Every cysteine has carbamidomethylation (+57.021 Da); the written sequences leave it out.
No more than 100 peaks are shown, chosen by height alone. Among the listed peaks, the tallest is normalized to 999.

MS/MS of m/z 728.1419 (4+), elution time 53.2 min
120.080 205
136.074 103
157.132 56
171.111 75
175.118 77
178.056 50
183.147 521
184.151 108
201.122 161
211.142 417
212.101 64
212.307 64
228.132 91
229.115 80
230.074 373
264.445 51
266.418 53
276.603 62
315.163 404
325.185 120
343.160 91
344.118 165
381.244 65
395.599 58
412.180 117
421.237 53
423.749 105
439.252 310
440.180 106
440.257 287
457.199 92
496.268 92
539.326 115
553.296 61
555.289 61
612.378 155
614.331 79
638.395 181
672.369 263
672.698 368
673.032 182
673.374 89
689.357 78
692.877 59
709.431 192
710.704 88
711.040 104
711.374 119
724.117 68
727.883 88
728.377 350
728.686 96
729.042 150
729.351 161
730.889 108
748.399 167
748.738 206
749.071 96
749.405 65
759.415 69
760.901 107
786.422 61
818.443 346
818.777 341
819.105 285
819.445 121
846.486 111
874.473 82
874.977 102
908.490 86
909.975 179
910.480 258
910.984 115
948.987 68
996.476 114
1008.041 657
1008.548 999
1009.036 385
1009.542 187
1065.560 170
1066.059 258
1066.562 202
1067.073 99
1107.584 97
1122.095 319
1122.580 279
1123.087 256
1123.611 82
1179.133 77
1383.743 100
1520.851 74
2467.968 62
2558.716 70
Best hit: GGDINPILDPVALNHYLNFHAVVPAPR - tentative, 50%; else GGDINPLLDPVALNHYLNFHAVVPAPR - tentative, 50%
Annotated peaks under the best match: y18^2 iso1 (1008.548), y18^2 (1008.041), a4 (315.163), b3 (230.074), y18^3 iso1 (672.698), y22^3 (818.443), y22^3 iso1 (818.777), y20^2 (1122.095), internal-PILD (439.252), y22^3 iso2 (819.105), y18^3 (672.369), y19^2 iso1 (1066.059), y16^2 iso1 (910.480), y20^3 iso1 (748.738), immonium F (120.080), y19^2 iso2 (1066.562), y7 (709.431), y18^3 iso2 (673.032), y6 (638.395), y16^2 (909.975), y19^2 (1065.560), y20^3 (748.399), y22^3 iso3 (819.445), internal-INP (325.185), y19^3 iso2 (711.374), y5 (539.326), y16^2 iso2 (910.984), y8 (846.486), y13^2 (760.901), b5-NH3 (440.180), y8^2 (423.749), y19^3 iso1 (711.040), immonium Y (136.074), y15^2 iso1 (874.977), y12 (1383.743), y19^2 iso3 (1067.073), y10 (1107.584), y20^3 iso2 (749.071), b5 (457.199), b4 (343.160), y19^3 (710.704), y15^2 (874.473), y1 (175.118), y20^3 iso3 (749.405), internal-PVAL (381.244)

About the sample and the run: Protein digestion was performed with trypsin. Fragment spectra were generated by HCD and measured on Orbitrap Exploris 480.